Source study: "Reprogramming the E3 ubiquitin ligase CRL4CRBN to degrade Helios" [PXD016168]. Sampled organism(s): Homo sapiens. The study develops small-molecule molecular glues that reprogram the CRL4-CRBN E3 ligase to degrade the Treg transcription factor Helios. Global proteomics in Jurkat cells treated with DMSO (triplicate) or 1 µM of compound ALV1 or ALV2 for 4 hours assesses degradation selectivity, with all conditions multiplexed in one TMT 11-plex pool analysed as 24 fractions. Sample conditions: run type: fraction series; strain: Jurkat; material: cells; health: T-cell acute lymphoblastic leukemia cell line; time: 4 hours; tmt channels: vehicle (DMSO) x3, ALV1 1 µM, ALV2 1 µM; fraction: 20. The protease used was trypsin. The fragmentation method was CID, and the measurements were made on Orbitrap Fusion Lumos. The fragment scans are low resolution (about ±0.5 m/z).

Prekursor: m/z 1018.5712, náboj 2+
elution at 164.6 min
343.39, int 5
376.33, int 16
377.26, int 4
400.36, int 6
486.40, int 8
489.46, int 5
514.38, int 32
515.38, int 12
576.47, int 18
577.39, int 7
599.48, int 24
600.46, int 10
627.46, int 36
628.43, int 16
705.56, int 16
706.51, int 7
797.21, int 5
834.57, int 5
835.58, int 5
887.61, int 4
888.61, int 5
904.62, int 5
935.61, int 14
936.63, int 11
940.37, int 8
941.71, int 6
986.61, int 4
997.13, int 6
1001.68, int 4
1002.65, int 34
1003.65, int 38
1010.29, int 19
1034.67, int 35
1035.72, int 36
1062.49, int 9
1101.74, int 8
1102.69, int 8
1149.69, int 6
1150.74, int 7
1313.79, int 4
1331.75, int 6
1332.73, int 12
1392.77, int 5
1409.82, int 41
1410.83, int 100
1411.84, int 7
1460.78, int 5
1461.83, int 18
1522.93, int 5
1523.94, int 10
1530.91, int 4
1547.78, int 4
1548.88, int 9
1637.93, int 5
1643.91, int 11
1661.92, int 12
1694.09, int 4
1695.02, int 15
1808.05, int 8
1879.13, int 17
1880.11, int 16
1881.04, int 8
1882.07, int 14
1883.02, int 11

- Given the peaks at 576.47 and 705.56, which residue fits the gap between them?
  The gap equals 129.09 and corresponds to glutamate (E), which has a residue mass of 129.04.

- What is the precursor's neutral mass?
  2035.128 Da, the result of (m/z minus 1.00728) times 2.

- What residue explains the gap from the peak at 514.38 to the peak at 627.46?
  The gap amounts to 113.08; the matching residue is leucine or isoleucine (L/I) at residue mass 113.08.

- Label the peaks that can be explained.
  376.33	y1 +K[TMT6plex]
489.46	y2 +I
576.47	y3 +S
705.56	y4 +E
834.57	y5 +E
935.61	y6 +T
1034.67	y7 +V
1149.69	y8 +D
1409.82	y10 +PY
1522.93	y11 +L
1694.09	y13 +GN
343.39	b1 +[TMT6plex]-L
400.36	b2 +G
514.38	b3 +N
627.46	b4 +L
887.61	b6 +PY
1002.65	b7 +D
1101.74	b8 +V
1331.75	b10 +TE
1460.78	b11 +E
1547.78	b12 +S
1392.77	y10-NH3
1313.79	b10-H2O
1530.91	b12-NH3
1643.91	b13-NH3
486.40	a3
599.48	a4
377.26	y1 iso1
515.38	b3 iso1
577.39	y3 iso1
628.43	b4 iso1

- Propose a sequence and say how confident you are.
  [TMT6plex]-LGNLPYDVTEESIK[TMT6plex]
Probability correct: 99%

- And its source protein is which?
  Eukaryotic translation initiation factor 4B (EIF4B, P23588), residues 100 to 113.

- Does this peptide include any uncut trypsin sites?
  Missed cleavages: none.

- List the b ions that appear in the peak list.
  b1, b2, b3, b4, b6, b7, b8, b10, b11 and b12.

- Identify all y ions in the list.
  y1, y2, y3, y4, y5, y6, y7, y8, y10, y11 and y13.